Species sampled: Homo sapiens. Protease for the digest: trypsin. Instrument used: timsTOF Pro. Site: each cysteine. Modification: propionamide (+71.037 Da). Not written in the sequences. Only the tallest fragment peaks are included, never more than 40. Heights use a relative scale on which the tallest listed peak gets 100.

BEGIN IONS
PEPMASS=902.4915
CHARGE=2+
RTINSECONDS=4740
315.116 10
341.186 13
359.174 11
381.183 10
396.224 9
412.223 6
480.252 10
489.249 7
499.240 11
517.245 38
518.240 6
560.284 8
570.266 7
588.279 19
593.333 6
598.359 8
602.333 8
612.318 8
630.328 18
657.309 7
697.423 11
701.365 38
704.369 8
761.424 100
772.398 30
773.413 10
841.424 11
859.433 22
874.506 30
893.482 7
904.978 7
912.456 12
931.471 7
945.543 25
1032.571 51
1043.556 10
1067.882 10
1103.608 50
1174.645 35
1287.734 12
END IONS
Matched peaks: 381.183 y3 +M[Oxidation]SK | 480.252 y4 +V | 593.333 y5 +L | 761.424 y7 +PA | 874.506 y8 +L | 945.543 y9 +A | 1032.571 y10 +S | 1103.608 y11 +A | 1174.645 y12 +A | 1287.734 y13 +L | 359.174 b3 +AIC | 517.245 b5 +SA | 630.328 b6 +L | 701.365 b7 +A | 772.398 b8 +A | 859.433 b9 +S | 1043.556 b11 +AL | 697.423 y7-CH4SO | 612.318 b6-H2O | 841.424 b9-H2O | 912.456 b10-H2O | 489.249 a5 | 602.333 a6 | 893.482 precursor-H2O 2+
Leading candidate: AICSALAASALPALVM[Oxidation]SK
Confidence in the match: 0.99
Could also be: none in contention
Chemical formula: C78H138N20O24S2; Calculated mass: 1802.9634 Da; Precursor error: +2.8 ppm; Intensity explained: 79%; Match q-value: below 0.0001; Source protein: Large ribosomal subunit protein uL4 (RPL4, P36578); Position in protein: 123-140; Observed mass: 1802.968 Da; Cleavage: one end was not made by the enzyme